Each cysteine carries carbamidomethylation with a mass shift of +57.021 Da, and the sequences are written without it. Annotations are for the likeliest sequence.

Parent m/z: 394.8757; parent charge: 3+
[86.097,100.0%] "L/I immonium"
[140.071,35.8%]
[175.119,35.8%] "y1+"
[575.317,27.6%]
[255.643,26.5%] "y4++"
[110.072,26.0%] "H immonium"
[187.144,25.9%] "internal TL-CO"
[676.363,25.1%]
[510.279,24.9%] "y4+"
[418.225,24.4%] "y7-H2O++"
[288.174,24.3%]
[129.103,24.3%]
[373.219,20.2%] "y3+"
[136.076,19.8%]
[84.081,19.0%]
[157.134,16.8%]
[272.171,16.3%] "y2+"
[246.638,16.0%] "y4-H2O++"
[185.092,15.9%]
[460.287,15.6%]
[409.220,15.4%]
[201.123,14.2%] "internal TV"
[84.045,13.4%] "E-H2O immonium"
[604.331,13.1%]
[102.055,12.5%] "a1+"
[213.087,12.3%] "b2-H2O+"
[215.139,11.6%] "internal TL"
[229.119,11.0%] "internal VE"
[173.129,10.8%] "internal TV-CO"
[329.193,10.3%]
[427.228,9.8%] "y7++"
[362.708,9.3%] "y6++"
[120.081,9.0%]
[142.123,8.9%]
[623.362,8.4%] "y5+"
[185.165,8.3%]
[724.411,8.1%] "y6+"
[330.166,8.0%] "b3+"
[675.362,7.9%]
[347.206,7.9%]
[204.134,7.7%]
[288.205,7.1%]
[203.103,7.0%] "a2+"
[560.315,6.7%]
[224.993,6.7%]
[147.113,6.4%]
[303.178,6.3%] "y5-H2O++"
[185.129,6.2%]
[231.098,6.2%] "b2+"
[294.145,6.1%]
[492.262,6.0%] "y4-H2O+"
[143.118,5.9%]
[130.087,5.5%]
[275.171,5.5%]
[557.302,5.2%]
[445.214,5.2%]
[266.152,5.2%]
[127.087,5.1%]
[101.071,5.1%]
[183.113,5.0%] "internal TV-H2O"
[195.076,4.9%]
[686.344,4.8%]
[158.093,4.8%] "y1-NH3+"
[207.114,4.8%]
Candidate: ETVETLHTPR
Probability: 0.99
Other contenders: none close
PTMs: none
Error: +1.0 ppm
Intensity explained: 54%
Cleavages seen: 8 of 9
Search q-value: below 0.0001
Protein match: Anthranilate synthase component 1 (trpE, A0ABY6I3N7)
Residues: 98-107
Species: Streptomyces peucetius
Measured neutral mass: 1181.605 Da

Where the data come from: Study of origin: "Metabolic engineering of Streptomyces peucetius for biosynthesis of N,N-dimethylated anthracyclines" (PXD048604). The sample comes from Streptomyces peucetius subsp. caesius. The enzyme used for digestion was trypsin. The measurements used Q Exactive HF as the mass spectrometer and HCD for fragmentation.